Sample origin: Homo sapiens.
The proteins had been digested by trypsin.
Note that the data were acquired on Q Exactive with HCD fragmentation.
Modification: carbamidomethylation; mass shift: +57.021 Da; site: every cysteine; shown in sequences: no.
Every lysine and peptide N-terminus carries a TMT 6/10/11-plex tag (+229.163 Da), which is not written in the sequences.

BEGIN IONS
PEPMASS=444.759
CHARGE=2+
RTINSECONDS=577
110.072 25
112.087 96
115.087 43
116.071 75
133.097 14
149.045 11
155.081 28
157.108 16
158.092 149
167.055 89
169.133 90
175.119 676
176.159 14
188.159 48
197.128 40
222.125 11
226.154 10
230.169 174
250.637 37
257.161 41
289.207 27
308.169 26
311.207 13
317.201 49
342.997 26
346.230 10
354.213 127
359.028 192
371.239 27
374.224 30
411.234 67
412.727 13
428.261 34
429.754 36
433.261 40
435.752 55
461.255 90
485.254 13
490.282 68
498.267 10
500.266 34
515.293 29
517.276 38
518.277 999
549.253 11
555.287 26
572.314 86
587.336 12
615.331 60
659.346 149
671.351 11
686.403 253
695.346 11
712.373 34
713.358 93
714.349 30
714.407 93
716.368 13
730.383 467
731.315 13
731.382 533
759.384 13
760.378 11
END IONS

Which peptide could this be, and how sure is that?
{"SGSGPVR": "very strong, 99%"}

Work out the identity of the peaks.
518.277 b4; 175.119 y1; 230.169 cleaved tag; 158.092 y1-NH3; 354.213 y3-NH3; 112.087 imm. R-NH3; 461.255 b3; 169.133 int. PV-CO; 572.314 y6; 490.282 a4; 411.234 y4-NH3; 615.331 b5; 435.752 prec-H2O^2; 317.201 b1; 257.161 y2-NH3; 433.261 a3; 197.128 int. PV; 500.266 b4-H2O; 428.261 y4; 374.224 b2; 515.293 y5; 155.081 int. GP; 371.239 y3; 289.207 a1; 555.287 y6-NH3; 157.108 y1-H2O; 587.336 a5; 498.267 y5-NH3; 346.230 a2

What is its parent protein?
Nucleoplasmin-3 (NPM3, O75607), residues 126 to 132.

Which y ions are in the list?
y1, y3, y4, y5 and y6.

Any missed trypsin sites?
No, none.

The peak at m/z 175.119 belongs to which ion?
Assignment for m/z 175.119: y1, i.e. the last residue (R), charge 1+.